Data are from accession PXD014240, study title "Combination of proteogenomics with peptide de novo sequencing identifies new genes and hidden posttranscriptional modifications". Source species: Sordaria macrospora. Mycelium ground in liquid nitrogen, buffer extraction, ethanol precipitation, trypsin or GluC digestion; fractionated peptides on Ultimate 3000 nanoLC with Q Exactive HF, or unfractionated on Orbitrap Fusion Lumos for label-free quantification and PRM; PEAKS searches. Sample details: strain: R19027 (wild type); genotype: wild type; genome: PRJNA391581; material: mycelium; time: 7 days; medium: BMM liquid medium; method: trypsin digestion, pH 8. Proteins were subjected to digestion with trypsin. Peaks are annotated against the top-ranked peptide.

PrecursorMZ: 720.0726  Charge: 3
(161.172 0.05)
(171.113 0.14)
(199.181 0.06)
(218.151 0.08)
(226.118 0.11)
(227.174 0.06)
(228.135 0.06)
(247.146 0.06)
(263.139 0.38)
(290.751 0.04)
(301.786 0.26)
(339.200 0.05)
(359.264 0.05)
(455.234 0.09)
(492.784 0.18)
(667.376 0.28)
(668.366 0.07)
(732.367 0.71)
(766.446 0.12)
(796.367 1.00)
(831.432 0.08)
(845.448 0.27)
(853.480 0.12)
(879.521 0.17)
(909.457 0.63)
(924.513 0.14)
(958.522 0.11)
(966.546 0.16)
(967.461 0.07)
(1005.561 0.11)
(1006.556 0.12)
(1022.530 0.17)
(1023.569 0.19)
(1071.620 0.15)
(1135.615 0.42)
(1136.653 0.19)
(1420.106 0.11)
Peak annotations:
b2: 171.113
internal II-CO: 199.181
y2: 218.151
internal PQ: 226.118
internal II: 227.174
internal NL: 228.135
internal PQI: 339.200
y8++: 455.234
internal PQITNL: 667.376
y7-CH4SO: 732.367
y7: 796.367
y8-CH4SO: 845.448
y8: 909.457
b9: 924.513
b10-H2O: 1005.561
b10-NH3: 1006.556
y9: 1022.530
b10: 1023.569
y10-CH4SO: 1071.620
y10: 1135.615
b11: 1136.653
Proposed peptides:
1. GLSPQITNLVIILGM[Oxidation]M[Oxidation]QVAK - 0.90
Modified residues: oxidation on M15 and oxidation on M16 | Molecular formula: C95H168N24O28S2 | Error: +2.7 ppm | Bonds covered: 7 of 19 | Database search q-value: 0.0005 | From protein: PHO88 protein (SMACR_08796, A0A8S8ZDN2) | Species: Sordaria macrospora | Precursor neutral mass: 2157.196 Da | Order not shown by the fragments: G1-L2, S3-L9, G14-V18, A19-K20